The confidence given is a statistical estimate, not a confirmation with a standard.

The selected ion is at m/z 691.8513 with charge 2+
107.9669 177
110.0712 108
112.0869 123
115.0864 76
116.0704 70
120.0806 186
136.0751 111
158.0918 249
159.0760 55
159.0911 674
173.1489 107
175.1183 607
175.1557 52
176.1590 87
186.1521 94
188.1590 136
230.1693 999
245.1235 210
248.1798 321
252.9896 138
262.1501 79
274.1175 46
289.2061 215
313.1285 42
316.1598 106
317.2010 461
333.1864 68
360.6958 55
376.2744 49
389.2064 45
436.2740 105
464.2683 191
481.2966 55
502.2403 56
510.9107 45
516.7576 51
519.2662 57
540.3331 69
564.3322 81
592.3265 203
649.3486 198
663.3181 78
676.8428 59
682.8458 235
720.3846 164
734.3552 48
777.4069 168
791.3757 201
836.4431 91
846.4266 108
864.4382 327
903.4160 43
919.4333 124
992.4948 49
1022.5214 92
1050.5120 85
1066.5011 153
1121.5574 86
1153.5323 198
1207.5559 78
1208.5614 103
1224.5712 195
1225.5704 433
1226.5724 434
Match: [TMT6plex]-SFQGAGSWASR
Match confidence: 0.99
Not ruled out: none in contention
Mods: a TMT 6/10/11-plex tag on the N-terminus
Theoretical neutral mass: 1381.6942 Da
Mass error: -4.4 ppm
Cleavages seen: 10 of 10
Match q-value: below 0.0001
Species: Mus musculus
Residues the ladder does not order: none
Explained peaks: 230.17 cleaved tag, 159.09 immonium W, 175.12 y1, 317.20 b1, 864.44 b7, 158.09 y1-NH3, 682.85 precursor-H2O++, 289.21 a1, 245.12 y2-NH3, 592.33 b3, 791.38 y8, 649.35 b4, 464.27 b2, 120.08 immonium F, 777.41 b6, 720.38 b5, 1066.50 y10, 919.43 y9, 112.09 immonium R-NH3, 846.43 b7-H2O, 316.16 y3-NH3, 436.27 a2, 1022.52 a8, 836.44 a7, 1121.56 b9, 1050.51 b8, 564.33 a3, 262.15 y2, 663.32 y6, 333.19 y3, 519.27 y4, 502.24 y4-NH3, 159.08 int AS, 734.36 y7, 274.12 int SW

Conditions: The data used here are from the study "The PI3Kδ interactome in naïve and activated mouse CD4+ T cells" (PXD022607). The sample derives from Mus musculus. Digestion: trypsin. Precursors were fragmented using HCD; instrument: Q Exactive Plus.